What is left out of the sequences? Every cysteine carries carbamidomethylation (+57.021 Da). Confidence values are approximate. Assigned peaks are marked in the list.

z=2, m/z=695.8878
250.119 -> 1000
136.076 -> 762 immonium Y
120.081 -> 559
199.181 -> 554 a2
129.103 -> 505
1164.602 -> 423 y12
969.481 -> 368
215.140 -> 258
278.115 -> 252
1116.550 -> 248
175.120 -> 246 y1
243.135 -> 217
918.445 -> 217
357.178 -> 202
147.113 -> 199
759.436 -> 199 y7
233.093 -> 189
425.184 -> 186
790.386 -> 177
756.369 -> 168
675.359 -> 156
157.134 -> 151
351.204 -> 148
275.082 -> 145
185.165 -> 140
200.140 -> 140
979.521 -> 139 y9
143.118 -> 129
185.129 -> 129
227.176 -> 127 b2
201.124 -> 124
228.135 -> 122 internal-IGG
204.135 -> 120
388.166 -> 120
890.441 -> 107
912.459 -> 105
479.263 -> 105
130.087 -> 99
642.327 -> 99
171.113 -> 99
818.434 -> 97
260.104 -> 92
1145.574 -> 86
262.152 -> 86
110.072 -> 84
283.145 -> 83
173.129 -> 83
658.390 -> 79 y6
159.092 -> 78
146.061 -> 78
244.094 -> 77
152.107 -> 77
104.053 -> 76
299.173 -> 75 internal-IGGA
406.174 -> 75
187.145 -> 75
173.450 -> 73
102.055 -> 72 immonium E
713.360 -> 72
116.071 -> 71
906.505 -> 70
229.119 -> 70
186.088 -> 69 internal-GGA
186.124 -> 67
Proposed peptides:
#1 IIGGAGYTAGELLR: favoured, 80%

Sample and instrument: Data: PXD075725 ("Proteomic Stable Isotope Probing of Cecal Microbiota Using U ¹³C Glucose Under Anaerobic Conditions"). Conditions of this sample: organism: mouse cecal microbiota; treatment: 100% U-13C glucose labelling; medium: deoxygenated M9 medium with 0.3 g/L sodium thioglycolate; setting: anaerobic incubation. Proteins were digested with trypsin. Instrument = Orbitrap Fusion Lumos; fragmentation = HCD.